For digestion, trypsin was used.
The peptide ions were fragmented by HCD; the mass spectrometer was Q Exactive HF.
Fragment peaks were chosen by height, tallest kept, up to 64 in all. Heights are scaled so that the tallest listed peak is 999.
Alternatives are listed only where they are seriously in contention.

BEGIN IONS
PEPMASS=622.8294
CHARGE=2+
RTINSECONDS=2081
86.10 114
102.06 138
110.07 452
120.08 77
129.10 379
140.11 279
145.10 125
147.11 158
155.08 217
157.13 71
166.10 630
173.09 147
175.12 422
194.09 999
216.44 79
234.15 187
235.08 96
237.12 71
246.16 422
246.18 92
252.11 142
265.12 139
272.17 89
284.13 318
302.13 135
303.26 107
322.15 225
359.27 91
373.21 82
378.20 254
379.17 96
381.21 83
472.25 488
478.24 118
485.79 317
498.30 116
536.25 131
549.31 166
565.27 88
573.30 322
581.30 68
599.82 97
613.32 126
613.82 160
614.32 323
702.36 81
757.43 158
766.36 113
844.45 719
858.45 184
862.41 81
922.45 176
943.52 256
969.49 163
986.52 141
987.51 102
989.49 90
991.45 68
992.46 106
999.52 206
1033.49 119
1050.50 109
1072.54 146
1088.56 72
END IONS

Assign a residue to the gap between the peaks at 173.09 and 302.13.
gap=129.04; residue=glutamate (E); residue mass=129.04

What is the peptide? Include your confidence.
- ATEVSK(prop)TPEAR: highly likely

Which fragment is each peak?
175.12 (y(1)), 246.16 (y(2)), 472.25 (y(4)), 573.30 (y(5)), 757.43 (y(6)), 844.45 (y(7)), 943.52 (y(8)), 173.09 (b(2)), 302.13 (b(3)), 155.08 (b(2)-H2O), 284.13 (b(3)-H2O), 378.20 (b(7)-H2O 2+), 145.10 (a(2)), 614.32 (parent-NH3 2+), 373.21 (internal SK(prop)T), 102.06 (imm E)

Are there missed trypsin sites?
None.

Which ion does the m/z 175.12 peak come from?
The identity of the m/z 175.12 peak is y(1): the last residue (R), charge 1+.

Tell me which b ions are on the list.
b2 and b3.

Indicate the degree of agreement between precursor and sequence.
Error in ppm: +2.7 (calculated m/z 622.8277).